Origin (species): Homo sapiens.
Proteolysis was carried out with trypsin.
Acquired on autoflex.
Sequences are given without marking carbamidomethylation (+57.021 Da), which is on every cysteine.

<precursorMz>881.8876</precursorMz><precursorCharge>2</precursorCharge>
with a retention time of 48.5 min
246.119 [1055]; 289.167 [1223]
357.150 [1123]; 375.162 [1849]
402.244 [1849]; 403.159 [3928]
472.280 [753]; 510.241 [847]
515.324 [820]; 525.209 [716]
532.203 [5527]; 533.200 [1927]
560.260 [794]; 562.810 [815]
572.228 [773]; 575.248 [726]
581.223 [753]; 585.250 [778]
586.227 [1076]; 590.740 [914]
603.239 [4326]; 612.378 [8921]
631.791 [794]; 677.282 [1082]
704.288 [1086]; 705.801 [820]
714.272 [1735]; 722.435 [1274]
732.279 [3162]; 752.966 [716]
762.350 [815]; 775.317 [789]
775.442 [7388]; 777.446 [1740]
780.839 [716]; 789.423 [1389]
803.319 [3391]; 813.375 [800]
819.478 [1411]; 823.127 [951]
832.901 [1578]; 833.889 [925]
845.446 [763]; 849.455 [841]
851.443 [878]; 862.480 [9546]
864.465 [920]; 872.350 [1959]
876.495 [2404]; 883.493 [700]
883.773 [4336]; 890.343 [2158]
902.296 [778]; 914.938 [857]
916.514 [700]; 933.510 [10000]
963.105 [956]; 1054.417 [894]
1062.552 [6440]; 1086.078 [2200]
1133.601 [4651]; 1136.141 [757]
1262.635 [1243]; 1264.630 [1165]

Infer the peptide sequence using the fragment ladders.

The precursor at m/z 881.8876 with charge 2+ has a neutral mass of 1761.761 Da.

With water plus a proton (19.018) as the starting point, the y ladder from the C-terminus reads:
y2 289.167: +270.149 = perhaps N + R (order unknown)
y3 402.244: +113.077 = L/I
y4 515.324: +113.080 = L/I
y5 612.378: +97.054 = P
y6 775.442: +163.064 = Y
y7 862.480: +87.038 = S
y8 933.510: +71.030 = A
y9 1062.552: +129.042 = E
y10 1133.601: +71.049 = A
y11 1262.635: +129.034 = E
Last y -> MH+ (whole peptide): 500.13 = a gap (residues unknown)

Together the steps give {500.13}EAEASYPLL{270.149}, with each open stretch written as its mass. Any L could be I.

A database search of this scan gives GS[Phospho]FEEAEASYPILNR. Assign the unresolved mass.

The gap of 500.13 is GS[Phospho]FE, calculated 500.131.
The gap of 270.149 is NR, calculated 270.144.
Total: 1761.761 Da calculated, 1761.761 Da from the precursor.

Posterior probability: 99%
Interpreted peaks: 289.17 [y2] | 402.24 [y3] | 515.32 [y4] | 612.38 [y5] | 775.44 [y6] | 862.48 [y7] | 933.51 [y8] | 1062.55 [y9] | 1133.60 [y10] | 1262.64 [y11] | 845.45 [y7-NH3] | 403.16 [b4-H3PO4] | 532.20 [b5-H3PO4] | 603.24 [b6-H3PO4] | 732.28 [b7-H3PO4] | 803.32 [b8-H3PO4] | 890.34 [b9-H3PO4] | 832.90 [parent-H3PO4^2]